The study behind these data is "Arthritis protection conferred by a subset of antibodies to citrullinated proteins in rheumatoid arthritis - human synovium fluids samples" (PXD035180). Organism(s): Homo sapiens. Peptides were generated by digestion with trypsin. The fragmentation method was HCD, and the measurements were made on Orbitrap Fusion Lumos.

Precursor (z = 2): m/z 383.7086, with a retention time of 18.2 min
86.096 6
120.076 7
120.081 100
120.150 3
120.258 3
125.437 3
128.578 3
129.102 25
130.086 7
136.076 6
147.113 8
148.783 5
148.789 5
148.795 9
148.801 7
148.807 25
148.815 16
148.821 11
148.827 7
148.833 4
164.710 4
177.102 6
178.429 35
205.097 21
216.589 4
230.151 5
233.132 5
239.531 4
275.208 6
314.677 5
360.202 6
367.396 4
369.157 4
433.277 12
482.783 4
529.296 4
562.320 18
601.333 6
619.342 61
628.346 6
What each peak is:
147.113  y1
275.208  y2
433.277  y4
562.320  y5
619.342  y6
205.097  b2
129.102  y1-H2O
130.086  y1-NH3
601.333  y6-H2O
177.102  a2
230.151  int TK
120.081  imm. F
Candidate: FGEGTKK
Estimated confidence: near certain
Alternatives: nothing close
Modifications: none | Elemental formula: C34H55N9O11 | Intensity explained: 57% | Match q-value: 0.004 | Taxon: Homo sapiens | Peptide ends: one end was not made by the enzyme | Order not shown by the fragments: G4-T5